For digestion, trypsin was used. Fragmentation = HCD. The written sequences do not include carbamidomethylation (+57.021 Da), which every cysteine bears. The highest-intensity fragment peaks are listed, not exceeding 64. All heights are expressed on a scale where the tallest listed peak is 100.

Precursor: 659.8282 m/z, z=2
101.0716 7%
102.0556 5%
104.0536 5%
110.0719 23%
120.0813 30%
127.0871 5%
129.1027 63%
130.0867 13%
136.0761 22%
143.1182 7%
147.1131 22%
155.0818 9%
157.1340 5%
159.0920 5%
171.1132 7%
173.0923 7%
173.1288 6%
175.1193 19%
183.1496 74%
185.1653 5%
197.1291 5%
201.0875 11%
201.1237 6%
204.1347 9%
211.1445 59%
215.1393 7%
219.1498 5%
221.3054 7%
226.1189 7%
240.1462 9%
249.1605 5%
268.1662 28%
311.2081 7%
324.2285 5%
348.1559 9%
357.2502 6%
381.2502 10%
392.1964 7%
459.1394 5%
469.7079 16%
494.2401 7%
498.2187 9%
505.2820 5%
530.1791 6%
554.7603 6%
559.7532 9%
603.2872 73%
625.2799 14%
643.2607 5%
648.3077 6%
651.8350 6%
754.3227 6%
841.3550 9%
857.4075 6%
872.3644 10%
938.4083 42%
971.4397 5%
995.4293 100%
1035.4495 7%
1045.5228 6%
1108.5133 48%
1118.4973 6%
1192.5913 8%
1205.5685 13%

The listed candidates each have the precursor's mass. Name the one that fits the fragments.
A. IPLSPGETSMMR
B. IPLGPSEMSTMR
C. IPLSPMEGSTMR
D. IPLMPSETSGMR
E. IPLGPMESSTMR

The answer is B. In terms of matched b and y ions, the counts are 11 for A, 16 for B, 10 for C, 9 for D and 14 for E.

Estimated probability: 0.99
Peaks accounted for:
| m/z | ion |
|---|---|
| 102.0556 | Imm-E |
| 104.0536 | Imm-M |
| 127.0871 | internal GP-CO |
| 143.1182 | internal LG-CO |
| 155.0818 | internal GP |
| 171.1132 | internal LG |
| 175.1193 | y1 |
| 183.1496 | a2 |
| 211.1445 | b2 |
| 268.1662 | internal PLG |
| 324.2285 | b3 |
| 381.2502 | b4 |
| 469.7079 | y8^2+ |
| 494.2401 | y4 |
| 498.2187 | y9^2+ |
| 554.7603 | y10^2+ |
| 603.2872 | y11^2+ |
| 625.2799 | y5 |
| 754.3227 | y6 |
| 841.3550 | y7 |
| 938.4083 | y8 |
| 995.4293 | y9 |
| 1108.5133 | y10 |
| 1205.5685 | y11 |